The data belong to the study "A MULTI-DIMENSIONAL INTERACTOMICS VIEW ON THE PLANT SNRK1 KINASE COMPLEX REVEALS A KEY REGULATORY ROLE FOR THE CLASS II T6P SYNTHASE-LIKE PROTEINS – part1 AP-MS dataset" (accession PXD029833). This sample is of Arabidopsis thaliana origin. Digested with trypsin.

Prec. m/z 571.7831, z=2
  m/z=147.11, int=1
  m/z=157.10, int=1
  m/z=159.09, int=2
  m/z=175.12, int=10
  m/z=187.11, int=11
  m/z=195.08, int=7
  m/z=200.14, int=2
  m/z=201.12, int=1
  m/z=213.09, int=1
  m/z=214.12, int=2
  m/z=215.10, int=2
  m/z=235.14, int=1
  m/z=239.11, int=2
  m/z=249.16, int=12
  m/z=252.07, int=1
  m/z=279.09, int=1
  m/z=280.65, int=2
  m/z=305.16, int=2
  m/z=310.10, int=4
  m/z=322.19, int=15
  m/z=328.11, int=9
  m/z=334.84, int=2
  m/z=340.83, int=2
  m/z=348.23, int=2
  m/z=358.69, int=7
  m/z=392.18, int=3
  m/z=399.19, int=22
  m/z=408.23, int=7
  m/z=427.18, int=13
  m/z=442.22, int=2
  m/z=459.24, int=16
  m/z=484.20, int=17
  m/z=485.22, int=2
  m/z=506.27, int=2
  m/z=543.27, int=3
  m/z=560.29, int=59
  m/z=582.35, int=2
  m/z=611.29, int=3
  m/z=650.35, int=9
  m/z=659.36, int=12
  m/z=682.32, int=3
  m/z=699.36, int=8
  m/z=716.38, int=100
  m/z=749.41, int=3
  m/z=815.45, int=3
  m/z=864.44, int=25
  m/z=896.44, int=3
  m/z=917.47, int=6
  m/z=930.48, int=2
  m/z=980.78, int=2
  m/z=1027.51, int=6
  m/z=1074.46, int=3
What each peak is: y6 716.38; y4 560.29; a4 399.19; b5 484.20; y3 459.24; y2 322.19; b4 427.18; y5 659.36; int. DV-CO 187.11; y1 175.12; b3 328.11; y6-NH3 699.36; y7²⁺ 408.23; b2-H2O 195.08; y6²⁺ 358.69; b3-H2O 310.10; y7 815.45; y4-NH3 543.27; y8 930.48; int. DV 215.10; y3-NH3 442.22; y2-NH3 305.16; int. TH 239.11; b2 213.09; int. VG 157.10; int. VT 201.12
Candidates, best first: {"[Gln->pyro-Glu]-QTDVGVTHFR": 0.99}
Molecular formula: C50H75N15O16
Precursor error: +0.0 ppm
Share of listed intensity explained: 77%
Order not fixed by the main ion series: Q1-T2